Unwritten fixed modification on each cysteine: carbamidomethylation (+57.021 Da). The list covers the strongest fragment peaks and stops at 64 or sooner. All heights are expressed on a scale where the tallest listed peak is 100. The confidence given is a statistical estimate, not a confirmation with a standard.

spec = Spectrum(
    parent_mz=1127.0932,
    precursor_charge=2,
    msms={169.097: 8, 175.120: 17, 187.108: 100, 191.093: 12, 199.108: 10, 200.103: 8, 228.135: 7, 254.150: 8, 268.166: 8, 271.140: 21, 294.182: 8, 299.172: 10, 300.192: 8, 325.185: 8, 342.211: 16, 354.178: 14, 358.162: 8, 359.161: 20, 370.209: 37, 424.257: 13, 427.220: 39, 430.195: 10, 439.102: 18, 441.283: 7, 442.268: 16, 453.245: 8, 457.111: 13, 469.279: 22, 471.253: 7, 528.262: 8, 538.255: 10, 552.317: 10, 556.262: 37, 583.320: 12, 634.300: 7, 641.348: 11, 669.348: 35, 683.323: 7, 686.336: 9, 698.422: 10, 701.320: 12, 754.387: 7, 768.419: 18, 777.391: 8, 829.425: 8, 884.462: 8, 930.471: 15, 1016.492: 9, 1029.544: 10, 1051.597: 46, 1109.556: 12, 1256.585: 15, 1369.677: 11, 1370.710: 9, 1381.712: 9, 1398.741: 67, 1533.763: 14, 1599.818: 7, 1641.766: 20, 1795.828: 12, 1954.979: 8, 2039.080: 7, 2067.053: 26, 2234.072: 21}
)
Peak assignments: {"y2-18": 169.097, "y2": 187.108, "GAA internal": 200.103, "b3": 228.135, "GAAA internal": 271.140, "b4": 299.172, "y3": 300.192, "PGAQ internal": 354.178, "LDE internal": 358.162, "b5": 370.209, "PTLD internal": 427.220, "a6": 441.283, "b6": 469.279, "b7-18": 552.317, "PTLDE internal": 556.262, "PTLDEL internal": 669.348, "b8": 698.422, "b12": 1051.597, "b15-17": 1381.712, "b15": 1398.741}
Best hit: VGAAAVTKPGAQPSYPTLDELPA
ID confidence: probable
Elemental formula: C101H161N25O33 | Precursor error: +1.3 ppm | Backbone bonds with an ion: 9 of 22 | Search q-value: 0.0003 | Neutral mass: 2252.172 Da | Stretches of unproven order: V1-A3, T7-K8, P9-Q12, P13-Y15, P16-E20, P22-A23

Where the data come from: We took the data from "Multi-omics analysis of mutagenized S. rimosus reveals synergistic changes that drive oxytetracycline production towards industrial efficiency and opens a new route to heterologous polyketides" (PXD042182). In terms of species, the sample is from Streptomyces rimosus subsp. rimosus. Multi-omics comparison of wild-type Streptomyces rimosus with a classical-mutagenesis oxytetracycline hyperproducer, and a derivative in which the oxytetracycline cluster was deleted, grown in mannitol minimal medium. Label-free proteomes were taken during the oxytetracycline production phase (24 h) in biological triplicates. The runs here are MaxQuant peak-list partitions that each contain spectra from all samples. The sample: material: cells. Protease for the digest: trypsin. Measured on Q Exactive HF. Fragments with a clear isotope pattern were recalculated as singly charged ions.